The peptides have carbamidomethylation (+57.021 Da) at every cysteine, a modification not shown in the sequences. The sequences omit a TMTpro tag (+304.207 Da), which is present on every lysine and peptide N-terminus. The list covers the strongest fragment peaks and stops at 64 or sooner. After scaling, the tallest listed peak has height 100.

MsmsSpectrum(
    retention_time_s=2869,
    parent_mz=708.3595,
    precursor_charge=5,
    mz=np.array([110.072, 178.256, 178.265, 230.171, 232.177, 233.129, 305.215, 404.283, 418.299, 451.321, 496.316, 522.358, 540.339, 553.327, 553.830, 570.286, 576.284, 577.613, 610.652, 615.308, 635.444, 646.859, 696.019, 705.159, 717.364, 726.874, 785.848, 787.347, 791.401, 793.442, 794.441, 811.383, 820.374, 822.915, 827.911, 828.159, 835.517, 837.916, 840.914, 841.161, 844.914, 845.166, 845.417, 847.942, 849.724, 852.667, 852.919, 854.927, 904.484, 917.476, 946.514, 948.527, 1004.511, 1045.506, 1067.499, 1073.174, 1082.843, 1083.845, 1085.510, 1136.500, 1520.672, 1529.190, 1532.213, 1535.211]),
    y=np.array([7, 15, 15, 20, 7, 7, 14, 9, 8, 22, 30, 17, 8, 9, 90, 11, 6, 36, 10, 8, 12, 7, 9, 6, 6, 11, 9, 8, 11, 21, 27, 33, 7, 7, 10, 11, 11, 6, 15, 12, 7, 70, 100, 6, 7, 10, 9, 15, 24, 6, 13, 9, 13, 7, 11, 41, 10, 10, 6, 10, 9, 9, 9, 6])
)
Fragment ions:
451.321: y1 +K
522.358: y2 +A
635.444: y3 +L
835.517: y5 +AE
496.316: y6^2+ +R
553.830: y7^2+ +D
646.859: y9^2+ +AD
726.874: y10^2+ +C
791.401: y11^2+ +E
847.942: y12^2+ +L
904.484: y13^2+ +L
820.374: y18^3+
1045.506: y21^3+ +NKE
404.283: b1 +V
540.339: b4^2+ +NKE
577.613: b9^3+
615.308: b10^3+ +L
696.019: b12^3+ +LE
811.383: b15^3+ +CAD
849.724: b16^3+ +D
110.072: H immonium
305.215: cleaved tag
Ranking:
1. VNKECCHGDLLECADDRAELAK and a sodium ion in place of a proton (+21.982 Da), position not fixed by the fragments: 90%
Protein: Albumin (Alb, P07724); Location: 265-286; Organism: Mus musculus

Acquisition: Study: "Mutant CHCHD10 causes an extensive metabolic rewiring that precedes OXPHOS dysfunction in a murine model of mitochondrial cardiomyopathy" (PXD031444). Material from Mus musculus was analysed. Sample conditions: material: heart. Cleaved with trypsin. Spectra from Orbitrap Fusion Lumos, fragmentation method HCD.